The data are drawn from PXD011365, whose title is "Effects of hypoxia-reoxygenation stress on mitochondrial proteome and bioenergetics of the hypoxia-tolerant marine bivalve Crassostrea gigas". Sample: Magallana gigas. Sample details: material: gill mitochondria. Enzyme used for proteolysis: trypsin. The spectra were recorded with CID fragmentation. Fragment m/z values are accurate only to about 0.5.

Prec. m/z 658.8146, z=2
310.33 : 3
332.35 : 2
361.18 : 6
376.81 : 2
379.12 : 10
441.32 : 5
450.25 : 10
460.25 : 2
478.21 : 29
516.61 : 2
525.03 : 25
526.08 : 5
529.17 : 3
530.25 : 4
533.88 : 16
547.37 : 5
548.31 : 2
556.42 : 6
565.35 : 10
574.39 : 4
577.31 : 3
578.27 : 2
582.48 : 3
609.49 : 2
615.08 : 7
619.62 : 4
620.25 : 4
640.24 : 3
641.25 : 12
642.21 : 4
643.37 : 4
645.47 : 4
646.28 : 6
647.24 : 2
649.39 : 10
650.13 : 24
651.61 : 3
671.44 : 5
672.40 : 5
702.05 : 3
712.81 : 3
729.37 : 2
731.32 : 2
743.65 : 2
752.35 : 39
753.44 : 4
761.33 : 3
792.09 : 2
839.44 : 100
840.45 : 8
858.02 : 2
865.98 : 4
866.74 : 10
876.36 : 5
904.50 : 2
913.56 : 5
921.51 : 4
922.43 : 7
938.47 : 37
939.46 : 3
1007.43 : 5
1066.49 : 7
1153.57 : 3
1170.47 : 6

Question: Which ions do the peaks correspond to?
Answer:
b3-H2O: 361.18
b3: 379.12
y3: 441.32
a4: 450.25
b4-H2O: 460.25
b4: 478.21
y9-H2O(2+): 525.03
y9(2+): 533.88
b5: 565.35
y10(2+): 577.31
prec-H2O(2+): 650.13
y6: 752.35
y6 isotope: 753.44
b7: 761.33
y7: 839.44
y7 isotope: 840.45
b8: 876.36
y8-NH3: 921.51
y8: 938.47
y8 isotope: 939.46
b9: 1007.43
y9: 1066.49
b10: 1170.47

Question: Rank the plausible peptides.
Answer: YSQVSPVDMYK
Certainty: 99%

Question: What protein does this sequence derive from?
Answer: fumarate hydratase (CGI_10019072, K1QCF5), residues 173 to 183 (not unique: other genes encoding it, 2).

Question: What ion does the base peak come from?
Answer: The m/z 839.44 peak is y7, meaning the last 7 residues (SPVDMYK), charge 1+.

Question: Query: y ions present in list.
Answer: y3, y6, y7, y8, y9 and y10.